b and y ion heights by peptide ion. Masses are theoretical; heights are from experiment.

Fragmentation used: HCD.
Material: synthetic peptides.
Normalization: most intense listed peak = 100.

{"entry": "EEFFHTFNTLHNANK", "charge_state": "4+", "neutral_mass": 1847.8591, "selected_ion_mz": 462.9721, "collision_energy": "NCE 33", "mz_array": [147.11, 583.29, 432.89, 446.24, 292.15, 261.16, 481.91, 580.30, 696.38, 648.83, 529.77, 456.24, 332.19, 911.47, 348.69, 797.43, 399.22, 530.93, 722.36, 131.08, 259.09], "intensity_array": [100, 50, 41, 34, 33, 23, 22, 22, 19, 13, 10, 10, 10, 7, 7, 7, 5, 4, 4, 4, 4], "assignment": ["y1", "y5", "y11^3", "y4", "y5^2", "y2", "y12^3", "y10^2", "y6", "y11^2", "y9^2", "y8^2", "y3", "y8", "y6^2", "y7", "y7^2", "y13^3", "y12^2", "y2^2", "b2"]}

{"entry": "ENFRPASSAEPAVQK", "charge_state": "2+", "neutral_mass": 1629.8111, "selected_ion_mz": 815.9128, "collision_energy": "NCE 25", "mz_array": [1089.50, 542.33, 1356.65, 275.17, 629.30, 1084.56, 678.83, 751.39, 374.24, 1257.59, 742.86, 547.26, 147.11, 593.78, 960.45], "intensity_array": [100, 72, 49, 38, 27, 18, 18, 17, 14, 14, 14, 9, 9, 9, 8], "assignment": ["b10", "y5", "b13", "y2", "b12^2", "y11", "b13^2", "y14^2", "y3", "b12", "b14^2", "b4", "y1", "b11^2", "b9"]}

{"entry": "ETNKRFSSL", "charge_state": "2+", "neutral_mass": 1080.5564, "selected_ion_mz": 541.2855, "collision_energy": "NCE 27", "mz_array": [475.74, 476.76, 851.47, 609.34, 426.24, 219.13, 737.43, 432.22, 231.10, 132.10, 453.23, 629.34, 863.44, 950.47, 306.17, 776.40, 952.52, 369.22, 388.71, 345.14], "intensity_array": [100, 92, 55, 47, 41, 34, 26, 19, 14, 14, 11, 11, 11, 10, 7, 6, 6, 6, 3, 2], "assignment": ["b8^2", "y8^2", "y7", "y5", "y7^2", "y2", "y6", "b7^2", "b2", "y1", "y4", "b5", "b7", "b8", "y3", "b6", "y8", "y6^2", "b6^2", "b3"]}

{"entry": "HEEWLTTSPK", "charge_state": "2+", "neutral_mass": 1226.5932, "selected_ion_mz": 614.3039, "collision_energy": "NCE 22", "mz_array": [961.50, 267.11, 1090.54, 244.17, 832.46, 984.44, 396.15, 533.29, 331.20, 695.31, 646.38, 796.36, 432.25, 582.23, 897.41, 147.11], "intensity_array": [100, 78, 76, 36, 29, 20, 18, 14, 13, 11, 10, 8, 4, 4, 2, 2], "assignment": ["y8", "b2", "y9", "y2", "y7", "b8", "b3", "y5", "y3", "b5", "y6", "b6", "y4", "b4", "b7", "y1"]}

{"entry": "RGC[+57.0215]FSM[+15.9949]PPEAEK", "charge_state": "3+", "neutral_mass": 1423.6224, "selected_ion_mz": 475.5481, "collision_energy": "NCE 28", "mz_array": [670.34, 335.67, 573.29, 521.23, 608.26, 755.30, 374.16, 304.63, 817.38, 147.11, 409.19, 347.19, 378.15, 261.12, 187.58, 904.41, 287.15, 214.13, 276.16, 526.24, 852.35], "intensity_array": [100, 25, 21, 21, 21, 15, 15, 8, 4, 4, 3, 3, 2, 1, 1, 1, 1, 1, 1, 1, 1], "assignment": ["y6", "y6^2", "y5", "b4", "b5", "b6", "b3", "b5^2", "y7", "y1", "y7^2", "y3", "b6^2", "b4^2", "b3^2", "y8", "y5^2", "b2", "y2", "y9^2", "b7"]}

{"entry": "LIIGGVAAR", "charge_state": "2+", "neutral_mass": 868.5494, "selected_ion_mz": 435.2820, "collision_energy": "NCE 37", "mz_array": [643.39, 530.30, 175.12, 227.18, 473.28, 317.19, 756.47, 416.26, 246.16, 322.20, 397.28], "intensity_array": [100, 83, 22, 21, 14, 5, 5, 2, 2, 1, 1], "assignment": ["y7", "y6", "y1", "b2", "y5", "y3", "y8", "y4", "y2", "y7^2", "b4"]}

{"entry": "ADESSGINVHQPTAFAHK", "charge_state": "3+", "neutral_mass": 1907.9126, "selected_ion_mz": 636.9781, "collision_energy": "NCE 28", "mz_array": [797.41, 753.89, 187.07, 710.38, 861.93, 625.33, 771.41, 316.11, 518.77, 1036.53, 919.45, 681.87, 403.15, 147.11, 284.17, 568.30, 899.47, 355.21, 502.28, 660.28, 386.21, 573.31, 674.36], "intensity_array": [100, 79, 79, 57, 47, 41, 32, 27, 15, 13, 12, 11, 9, 9, 8, 7, 6, 5, 4, 4, 4, 3, 3], "assignment": ["y15^2", "y14^2", "b2", "y13^2", "y16^2", "y11^2", "y7", "b3", "y9^2", "y9", "y17^2", "y12^2", "b4", "y1", "y2", "y10^2", "y8", "y3", "y4", "b7", "y7^2", "y5", "y6"]}

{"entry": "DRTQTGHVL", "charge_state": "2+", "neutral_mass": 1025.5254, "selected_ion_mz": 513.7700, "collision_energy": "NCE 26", "mz_array": [398.69, 448.22, 796.37, 659.31, 231.17, 456.26, 602.29, 526.30, 425.25, 368.23, 755.40, 501.24, 132.10], "intensity_array": [100, 56, 23, 10, 8, 7, 2, 2, 2, 1, 1, 1, 1], "assignment": ["b7^2", "b8^2", "b7", "b6", "y2", "y8^2", "b5", "y5", "y4", "y3", "y7", "b4", "y1"]}

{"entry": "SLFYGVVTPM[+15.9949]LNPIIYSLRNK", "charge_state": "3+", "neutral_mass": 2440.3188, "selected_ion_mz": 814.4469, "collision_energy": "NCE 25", "mz_array": [888.00, 966.04, 787.94, 838.46, 1047.57, 348.19, 201.12, 937.53, 1121.11, 667.34, 1103.66, 766.41, 511.26, 568.28, 261.16], "intensity_array": [100, 99, 77, 76, 49, 40, 28, 20, 15, 12, 8, 7, 5, 5, 5], "assignment": ["y15^2", "y17^2", "y13^2", "y14^2", "y18^2", "b3", "b2", "y16^2", "y19^2", "b6", "y9", "b7", "b4", "b5", "y2"]}